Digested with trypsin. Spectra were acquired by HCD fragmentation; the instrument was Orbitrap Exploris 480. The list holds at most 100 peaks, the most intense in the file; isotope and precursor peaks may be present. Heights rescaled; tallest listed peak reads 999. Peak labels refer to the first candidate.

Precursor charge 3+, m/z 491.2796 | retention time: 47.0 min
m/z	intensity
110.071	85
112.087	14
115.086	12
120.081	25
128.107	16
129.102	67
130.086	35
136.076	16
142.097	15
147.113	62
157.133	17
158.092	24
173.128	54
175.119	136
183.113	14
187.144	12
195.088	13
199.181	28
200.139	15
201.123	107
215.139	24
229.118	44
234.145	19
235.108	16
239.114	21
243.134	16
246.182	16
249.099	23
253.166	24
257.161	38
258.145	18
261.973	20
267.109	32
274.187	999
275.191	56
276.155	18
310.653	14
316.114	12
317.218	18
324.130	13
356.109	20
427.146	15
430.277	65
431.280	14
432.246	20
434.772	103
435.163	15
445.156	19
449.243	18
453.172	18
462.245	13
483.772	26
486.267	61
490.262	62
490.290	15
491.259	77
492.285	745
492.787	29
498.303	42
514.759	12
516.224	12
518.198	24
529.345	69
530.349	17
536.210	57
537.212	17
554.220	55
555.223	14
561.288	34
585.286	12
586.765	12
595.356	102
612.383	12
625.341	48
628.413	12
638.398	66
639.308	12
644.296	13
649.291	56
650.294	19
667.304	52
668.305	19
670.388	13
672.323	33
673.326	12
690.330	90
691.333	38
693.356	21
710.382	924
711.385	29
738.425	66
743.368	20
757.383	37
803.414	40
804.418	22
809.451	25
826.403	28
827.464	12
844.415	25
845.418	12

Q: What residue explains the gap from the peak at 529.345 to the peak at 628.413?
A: Delta = 99.068; match: valine (V) (residue mass 99.068).

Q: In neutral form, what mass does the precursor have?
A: 1470.817 Da, i.e. (m/z − 1.00728) × 3.

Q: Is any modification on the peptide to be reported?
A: The answer is no.

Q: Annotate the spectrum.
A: 175.119 (y(1)), 274.187 (y(2)), 430.277 (y(4)), 529.345 (y(5)), 628.413 (y(6)), 743.368 (b(7)), 844.415 (b(8)), 158.092 (y(1)-NH3), 257.161 (y(2)-NH3), 120.081 (b(2)-NH3++), 826.403 (b(8)-H2O), 112.087 (Imm-R-NH3), 275.191 (y(2) M+1), 431.280 (y(4) M+1), 530.349 (y(5) M+1), 845.418 (b(8) M+1)

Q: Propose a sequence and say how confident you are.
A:
#1 VREETGATVVGVVR (confidence 98%)

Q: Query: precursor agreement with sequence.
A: Taking 491.2791 as the calculated m/z, the error equals +1.0 ppm.

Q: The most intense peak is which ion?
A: m/z 274.187: y(2), the last 2 residues (VR), charge 1+.

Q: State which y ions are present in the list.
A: y1, y2, y4, y5 and y6.

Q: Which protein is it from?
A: GntR family transcriptional regulator (GQ588_12165, A0A857DKL2), residues 150 to 163.